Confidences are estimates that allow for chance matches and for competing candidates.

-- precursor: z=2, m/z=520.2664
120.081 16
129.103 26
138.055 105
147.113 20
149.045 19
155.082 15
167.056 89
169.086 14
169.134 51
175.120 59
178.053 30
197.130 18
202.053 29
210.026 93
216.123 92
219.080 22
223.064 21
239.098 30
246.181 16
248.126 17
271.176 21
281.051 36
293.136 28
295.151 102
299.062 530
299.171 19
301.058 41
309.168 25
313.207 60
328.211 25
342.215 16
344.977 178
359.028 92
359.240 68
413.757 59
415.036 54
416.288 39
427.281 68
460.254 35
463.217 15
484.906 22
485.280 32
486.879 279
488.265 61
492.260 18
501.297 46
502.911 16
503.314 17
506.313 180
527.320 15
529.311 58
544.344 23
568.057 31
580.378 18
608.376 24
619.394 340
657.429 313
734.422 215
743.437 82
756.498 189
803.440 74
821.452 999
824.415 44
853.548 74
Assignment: AM[Oxidation]SDLFALR
Confidence: 99%
Other contenders: none close
Mods: oxidation on M2
Chemical formula: C45H74N12O14S
Cleavages seen: 6 of 8
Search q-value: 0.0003
Protein match: Acyl-coenzyme A oxidase (CHLRE_05g232002v5, A0A2K3DRX6)
Protein positions: 604-612
Organism: Chlamydomonas reinhardtii
Marked peaks: 120.08 [immonium F] | 155.08 [b2-CH4SO] | 175.12 [y1] | 219.08 [b2] | 271.18 [y2-NH3] | 342.22 [y3-NH3] | 359.24 [y3] | 463.22 [internal-SDLF] | 488.27 [precursor-CH4SO²⁺] | 506.31 [y4] | 619.39 [y5] | 734.42 [y6] | 803.44 [y7-H2O] | 821.45 [y7]

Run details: The sample is from Chlamydomonas reinhardtii. Lipid droplets were isolated from nitrogen-starved Chlamydomonas reinhardtii wild type and two abhd1 insertional knockout mutants. Label-free proteomics compares the LD protein composition between the mutants and wild type, with three replicates each. Experimental condition: material: isolated lipid droplets; treatment: nitrogen starvation; genotype: abhd1-1 knockout. Proteolytic enzyme: trypsin. Instrument of acquisition: Q Exactive HF.